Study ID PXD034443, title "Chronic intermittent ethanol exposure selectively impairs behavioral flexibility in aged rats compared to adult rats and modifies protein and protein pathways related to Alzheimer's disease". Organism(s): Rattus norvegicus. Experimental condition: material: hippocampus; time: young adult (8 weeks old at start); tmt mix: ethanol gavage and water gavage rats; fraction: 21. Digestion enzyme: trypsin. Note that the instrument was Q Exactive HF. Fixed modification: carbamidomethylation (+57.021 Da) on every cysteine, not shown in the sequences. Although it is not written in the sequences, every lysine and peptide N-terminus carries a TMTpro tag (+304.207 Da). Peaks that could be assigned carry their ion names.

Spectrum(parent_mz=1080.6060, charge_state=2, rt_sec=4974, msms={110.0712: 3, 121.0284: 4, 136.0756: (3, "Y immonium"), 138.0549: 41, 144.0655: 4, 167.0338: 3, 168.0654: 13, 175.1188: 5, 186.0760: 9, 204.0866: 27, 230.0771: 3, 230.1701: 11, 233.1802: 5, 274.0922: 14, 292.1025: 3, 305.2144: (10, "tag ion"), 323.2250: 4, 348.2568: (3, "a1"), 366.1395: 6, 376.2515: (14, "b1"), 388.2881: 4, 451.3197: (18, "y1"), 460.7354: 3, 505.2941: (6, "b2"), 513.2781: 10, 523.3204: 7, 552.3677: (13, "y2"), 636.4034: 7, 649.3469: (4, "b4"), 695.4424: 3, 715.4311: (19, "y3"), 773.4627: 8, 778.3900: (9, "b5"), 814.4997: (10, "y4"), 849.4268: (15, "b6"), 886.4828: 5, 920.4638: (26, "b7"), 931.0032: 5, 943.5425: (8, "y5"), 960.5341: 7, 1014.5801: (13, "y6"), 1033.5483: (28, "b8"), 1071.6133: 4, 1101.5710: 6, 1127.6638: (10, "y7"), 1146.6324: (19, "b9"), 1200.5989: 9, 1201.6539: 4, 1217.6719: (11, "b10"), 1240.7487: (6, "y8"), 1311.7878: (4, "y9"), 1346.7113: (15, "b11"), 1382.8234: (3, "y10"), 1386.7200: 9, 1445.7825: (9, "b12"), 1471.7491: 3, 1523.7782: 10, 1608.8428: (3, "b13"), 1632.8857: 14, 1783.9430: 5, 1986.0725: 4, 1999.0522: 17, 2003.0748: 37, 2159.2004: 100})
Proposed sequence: AEGSEAALLAEVYTK
Probability correct: 99%
Elemental formula: C84[13C]14H160N18[15N]4O31
Calculated monoisotopic mass: 2159.1971 Da
Precursor error: +0.2 ppm
Matched intensity: 39%
Protein's organism: Rattus norvegicus
Residues the ladder does not order: G3-S4